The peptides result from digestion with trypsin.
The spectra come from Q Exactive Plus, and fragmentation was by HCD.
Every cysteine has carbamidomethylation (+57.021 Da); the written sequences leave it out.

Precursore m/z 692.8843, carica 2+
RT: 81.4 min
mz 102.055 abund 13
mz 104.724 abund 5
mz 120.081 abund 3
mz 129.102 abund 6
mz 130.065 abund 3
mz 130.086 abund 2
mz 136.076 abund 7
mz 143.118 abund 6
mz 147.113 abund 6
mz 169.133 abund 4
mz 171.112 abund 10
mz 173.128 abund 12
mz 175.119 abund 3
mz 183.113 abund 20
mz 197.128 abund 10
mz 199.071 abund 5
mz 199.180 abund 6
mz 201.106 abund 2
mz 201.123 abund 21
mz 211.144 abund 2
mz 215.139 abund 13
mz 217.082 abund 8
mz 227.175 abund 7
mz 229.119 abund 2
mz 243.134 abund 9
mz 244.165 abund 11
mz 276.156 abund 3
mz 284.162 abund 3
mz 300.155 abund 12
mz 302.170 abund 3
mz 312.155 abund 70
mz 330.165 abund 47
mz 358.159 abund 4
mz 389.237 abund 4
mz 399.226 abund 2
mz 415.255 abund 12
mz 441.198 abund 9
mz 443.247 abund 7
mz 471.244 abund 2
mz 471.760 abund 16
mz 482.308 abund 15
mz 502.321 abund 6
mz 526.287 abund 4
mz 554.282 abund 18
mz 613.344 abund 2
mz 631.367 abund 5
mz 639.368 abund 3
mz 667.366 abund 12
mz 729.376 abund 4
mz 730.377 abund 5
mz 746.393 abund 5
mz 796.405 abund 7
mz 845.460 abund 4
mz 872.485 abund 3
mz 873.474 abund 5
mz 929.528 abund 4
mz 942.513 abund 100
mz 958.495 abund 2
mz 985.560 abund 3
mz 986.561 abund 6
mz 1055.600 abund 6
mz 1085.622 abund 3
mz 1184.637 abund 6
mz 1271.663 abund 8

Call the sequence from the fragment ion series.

Precursor: m/z 692.8843; charge: 2+; neutral mass: 1383.754 Da.

y ladder as read from the C-terminus, with water plus a proton (19.018) as the base:
y1 147.113: +128.095 = K
y2 276.156: +129.043 = E
y3 389.237: +113.081 = L/I
y4 502.321: +113.084 = L/I
y5 631.367: +129.046 = E
y6 746.393: +115.026 = D
y7 845.460: +99.067 = V
y8 942.513: +97.053 = P
y9 1055.600: +113.087 = L/I
y10 1184.637: +129.037 = E
y11 1271.663: +87.026 = S
Last y ion to whole peptide (MH+): 113.10 = L/I

Reading the b ions from the N-terminus, with a proton (1.007) as the start:
b2 201.123: +200.116 = possibly L/I + S, or T + V
b3 330.165: +129.042 = E
b4 443.247: +113.082 = L/I
b6 639.368: +196.121 = possibly P + V

Assigned peptide ISEIPVDELIEK, theoretical mass 1383.750 Da. Note that the steps do not separate L from I.

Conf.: 99%
Labelled peaks: 102.06 -> Imm-E, 129.10 -> y1-H2O, 130.09 -> y1-NH3, 147.11 -> y1, 169.13 -> int. PV-CO, 173.13 -> a2, 183.11 -> b2-H2O, 197.13 -> int. PV, 199.07 -> int. SE-H2O, 199.18 -> int. LI-CO, 201.12 -> b2, 211.14 -> int. IP, 215.14 -> int. EI-CO, 217.08 -> int. SE, 227.18 -> int. LI, 243.13 -> int. EI, 276.16 -> y2, 302.17 -> a3, 312.16 -> b3-H2O, 330.17 -> b3, 358.16 -> int. DEL, 389.24 -> y3, 415.26 -> a4, 441.20 -> int. PVDE, 443.25 -> b4, 471.24 -> int. DELI, 471.76 -> y8++, 502.32 -> y4, 554.28 -> int. PVDEL, 631.37 -> y5, 639.37 -> b6, 667.37 -> int. PVDELI, 729.38 -> y6-NH3, 746.39 -> y6, 845.46 -> y7, 942.51 -> y8, 1055.60 -> y9, 1184.64 -> y10, 1271.66 -> y11